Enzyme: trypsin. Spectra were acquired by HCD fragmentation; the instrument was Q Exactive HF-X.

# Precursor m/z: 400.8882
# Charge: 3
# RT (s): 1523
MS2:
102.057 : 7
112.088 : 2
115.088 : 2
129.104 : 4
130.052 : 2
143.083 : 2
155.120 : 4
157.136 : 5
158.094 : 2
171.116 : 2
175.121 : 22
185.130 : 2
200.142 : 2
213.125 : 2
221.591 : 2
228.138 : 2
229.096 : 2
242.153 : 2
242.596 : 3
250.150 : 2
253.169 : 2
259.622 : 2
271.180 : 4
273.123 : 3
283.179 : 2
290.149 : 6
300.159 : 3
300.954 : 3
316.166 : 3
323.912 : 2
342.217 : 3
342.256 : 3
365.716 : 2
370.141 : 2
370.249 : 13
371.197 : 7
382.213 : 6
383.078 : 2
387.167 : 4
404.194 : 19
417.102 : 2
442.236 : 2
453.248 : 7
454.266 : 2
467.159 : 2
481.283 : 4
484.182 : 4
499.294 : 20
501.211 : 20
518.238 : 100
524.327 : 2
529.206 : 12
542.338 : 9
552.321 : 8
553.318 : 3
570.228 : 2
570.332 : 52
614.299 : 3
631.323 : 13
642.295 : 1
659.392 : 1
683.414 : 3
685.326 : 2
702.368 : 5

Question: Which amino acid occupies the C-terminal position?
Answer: That is arginine (R).

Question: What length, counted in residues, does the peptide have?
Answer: Peptide length = 11 residues.

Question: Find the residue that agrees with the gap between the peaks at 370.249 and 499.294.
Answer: Gap of 129.045 observed, consistent with residue mass 129.043 for glutamate (E).

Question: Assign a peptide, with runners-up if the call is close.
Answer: KAAVEAINNDR (prob. 99%)

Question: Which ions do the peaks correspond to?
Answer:
ion	m/z
imm. E	102.06
imm. R-NH3	112.09
int AA-CO	115.09
int AA	143.08
int AI-CO	157.14
y1-NH3	158.09
int AV	171.12
y1	175.12
int AI	185.13
b2	200.14
int IN	228.14
int NN	229.10
int AAV	242.15
b5^2+	250.15
b3-H2O	253.17
y4^2+	259.62
b3	271.18
y2-NH3	273.12
y2	290.15
int AVE	300.16
y5^2+	316.17
a4	342.26
b4	370.25
int AAVE	371.20
y3-NH3	387.17
y3	404.19
b5-H2O	481.28
b5	499.29
y4-NH3	501.21
y4	518.24
a6	542.34
b6-H2O	552.32
b6	570.33
y5-NH3	614.30
y5	631.32
b7	683.41
y6	702.37

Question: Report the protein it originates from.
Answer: Aminotransferase (KII88_00870, A0AB35FWW1, Leuconostoc gelidum), residues 51 to 61; the same sequence is also encoded elsewhere (other genes: 1).

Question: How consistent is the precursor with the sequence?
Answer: A theoretical m/z of 400.8826 puts the error at +14.1 ppm.